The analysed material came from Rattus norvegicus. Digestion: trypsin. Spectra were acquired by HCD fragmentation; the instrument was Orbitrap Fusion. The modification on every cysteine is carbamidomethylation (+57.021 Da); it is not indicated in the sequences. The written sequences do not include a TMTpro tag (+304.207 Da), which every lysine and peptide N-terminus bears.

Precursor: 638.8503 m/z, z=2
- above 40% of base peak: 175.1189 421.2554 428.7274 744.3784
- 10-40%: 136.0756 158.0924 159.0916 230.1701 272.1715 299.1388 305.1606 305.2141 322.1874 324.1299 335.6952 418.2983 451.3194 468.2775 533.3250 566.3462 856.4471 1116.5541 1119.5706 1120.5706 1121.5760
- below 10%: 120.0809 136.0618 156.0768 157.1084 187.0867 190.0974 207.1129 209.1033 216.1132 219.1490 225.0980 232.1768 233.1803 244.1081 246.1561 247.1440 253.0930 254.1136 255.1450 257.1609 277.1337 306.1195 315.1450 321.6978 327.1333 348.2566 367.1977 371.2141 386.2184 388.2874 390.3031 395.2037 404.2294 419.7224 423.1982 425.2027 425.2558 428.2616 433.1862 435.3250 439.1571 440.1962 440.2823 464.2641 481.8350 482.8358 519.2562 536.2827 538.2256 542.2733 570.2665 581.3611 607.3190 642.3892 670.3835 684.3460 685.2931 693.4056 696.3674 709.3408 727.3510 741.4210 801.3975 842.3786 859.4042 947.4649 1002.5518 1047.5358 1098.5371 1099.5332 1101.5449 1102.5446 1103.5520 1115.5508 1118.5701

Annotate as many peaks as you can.
immonium F: 120.0809
y1-H2O+: 157.1084
y1-NH3+: 158.0924
y1+: 175.1189
int(HA): 209.1033
int(VF-CO): 219.1490
int(DH-CO): 225.0980
int(VF): 247.1440
int(DH): 253.0930
y2-NH3+: 305.1606
whole tag: 305.2141
y2+: 322.1874
int(DHA): 324.1299
b4++: 371.2141
a1+: 390.3031
y3-NH3+: 404.2294
b1+: 418.2983
b5-H2O++: 419.7224
y3+: 421.2554
int(HADV): 423.1982
b5++: 428.7274
int(DHAD): 439.1571
y4-NH3+: 519.2562
b2+: 533.3250
y4+: 536.2827
y5+: 607.3190
a3+: 642.3892
b3+: 670.3835
y6-NH3+: 727.3510
b4+: 741.4210
y6+: 744.3784
y7-NH3+: 842.3786
b5+: 856.4471
y7+: 859.4042

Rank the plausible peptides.
#1 LDHADVFR: confident

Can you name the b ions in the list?
b1, b2, b3, b4 and b5.

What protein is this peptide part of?
SET binding factor 1 (Sbf1, M0RAP5), residues 139 to 146.